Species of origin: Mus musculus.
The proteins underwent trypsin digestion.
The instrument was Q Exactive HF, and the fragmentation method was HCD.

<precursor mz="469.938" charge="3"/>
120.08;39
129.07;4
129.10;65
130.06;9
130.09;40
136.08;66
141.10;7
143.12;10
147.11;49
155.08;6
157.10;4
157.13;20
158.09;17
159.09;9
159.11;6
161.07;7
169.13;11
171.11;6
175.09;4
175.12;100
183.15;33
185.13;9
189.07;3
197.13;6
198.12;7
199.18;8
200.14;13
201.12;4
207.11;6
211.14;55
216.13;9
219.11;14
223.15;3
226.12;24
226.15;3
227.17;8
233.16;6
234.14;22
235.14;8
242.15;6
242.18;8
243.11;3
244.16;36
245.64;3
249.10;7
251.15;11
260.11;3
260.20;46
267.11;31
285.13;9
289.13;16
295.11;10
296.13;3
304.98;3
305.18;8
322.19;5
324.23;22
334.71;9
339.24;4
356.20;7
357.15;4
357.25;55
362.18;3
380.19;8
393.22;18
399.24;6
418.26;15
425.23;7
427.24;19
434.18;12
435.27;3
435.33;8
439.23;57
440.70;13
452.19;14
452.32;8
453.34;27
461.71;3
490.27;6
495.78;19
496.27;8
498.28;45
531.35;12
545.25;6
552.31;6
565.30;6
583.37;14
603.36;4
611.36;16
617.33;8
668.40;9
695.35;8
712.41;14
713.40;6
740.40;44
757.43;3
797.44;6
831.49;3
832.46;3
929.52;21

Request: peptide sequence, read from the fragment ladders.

The precursor, m/z 469.938 with charge state 3+, has neutral mass 1406.792 Da.

y series, C-terminal end first, starting from the mass of water plus a proton (19.018):
y1 147.11: +128.09 = K
y2 234.14: +87.03 = S
y3 305.18: +71.04 = A
y4 418.26: +113.08 = L/I
y5 531.35: +113.09 = L/I
y6 668.40: +137.05 = H
y7 797.44: +129.04 = E
Delta mass, final y ion to intact peptide (MH+): 610.36 = a gap, not read here

For the b series, read from the N-terminus and start from a proton (1.007):
b ion 356.20: +355.19 = a gap, not read here
b ion 427.24: +71.04 = A
b ion 498.28: +71.04 = A
b ion 611.36: +113.08 = L/I
b ion 740.40: +129.04 = E

What the steps support is <gap 355.19>AALEHLLASK; they leave the rest open. L = Leu or Ile.

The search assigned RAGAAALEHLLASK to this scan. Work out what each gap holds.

Gap 355.19 -> RAGA (355.197)
Its calculated mass is 1406.799 Da, and the precursor gives 1406.792.

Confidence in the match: 0.99
Ions assigned: y1-H2O = 129.10; y1-NH3 = 130.09; y1 = 147.11; y4-NH3 2+ = 201.12; y2-H2O = 216.13; y2 = 234.14; y3 = 305.18; y6 2+ = 334.71; b4 = 356.20; int LEH-H2O = 362.18; int LEH = 380.19; a5 = 399.24; y4 = 418.26; b5 = 427.24; int HLLA = 435.27; b9 2+ = 439.23; b10 2+ = 495.78; b6 = 498.28; y5 = 531.35; b11 2+ = 552.31; a7 = 583.37; b7 = 611.36; y6 = 668.40; a8 = 712.41; b8 = 740.40; y7 = 797.44